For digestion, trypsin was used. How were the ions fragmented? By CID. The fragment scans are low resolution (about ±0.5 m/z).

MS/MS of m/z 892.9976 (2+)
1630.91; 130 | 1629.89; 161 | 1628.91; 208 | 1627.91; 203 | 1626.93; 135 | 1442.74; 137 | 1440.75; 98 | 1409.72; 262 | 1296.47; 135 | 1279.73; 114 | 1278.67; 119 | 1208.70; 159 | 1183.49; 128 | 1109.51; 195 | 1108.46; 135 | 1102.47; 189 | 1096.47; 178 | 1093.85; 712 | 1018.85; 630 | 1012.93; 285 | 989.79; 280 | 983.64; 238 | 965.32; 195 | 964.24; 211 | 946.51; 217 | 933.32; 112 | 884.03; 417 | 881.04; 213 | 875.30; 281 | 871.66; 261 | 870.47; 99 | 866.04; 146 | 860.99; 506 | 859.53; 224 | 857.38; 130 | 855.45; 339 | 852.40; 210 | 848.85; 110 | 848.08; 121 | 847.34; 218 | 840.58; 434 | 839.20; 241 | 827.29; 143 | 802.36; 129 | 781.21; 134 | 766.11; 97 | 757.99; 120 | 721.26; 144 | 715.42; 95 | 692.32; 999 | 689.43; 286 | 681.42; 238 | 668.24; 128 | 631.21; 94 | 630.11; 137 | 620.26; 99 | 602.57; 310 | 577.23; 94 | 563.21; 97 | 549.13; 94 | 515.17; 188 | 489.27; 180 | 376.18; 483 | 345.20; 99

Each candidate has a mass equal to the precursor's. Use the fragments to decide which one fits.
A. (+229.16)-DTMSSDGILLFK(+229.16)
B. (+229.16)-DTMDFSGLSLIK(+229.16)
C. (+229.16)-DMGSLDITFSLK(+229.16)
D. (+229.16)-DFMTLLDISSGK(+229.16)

B = (+229.16)-DTMDFSGLSLIK(+229.16).

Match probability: 99%
Peak annotations:
m/z 692.32: b4
m/z 1093.85: y8
m/z 376.18: y1
m/z 884.03: precursor-H2O^2
m/z 602.57: y3
m/z 689.43: y4
m/z 1409.72: b11
m/z 839.20: b5
m/z 859.53: y6
m/z 946.51: y7
m/z 489.27: y2
m/z 1096.47: b8
m/z 1208.70: y9
m/z 1296.47: b10
m/z 802.36: y5
m/z 1183.49: b9
m/z 1278.67: b10-H2O
m/z 1279.73: b10-H2O isotope
m/z 345.20: b1
m/z 1440.75: y11
m/z 577.23: b3
m/z 549.13: a3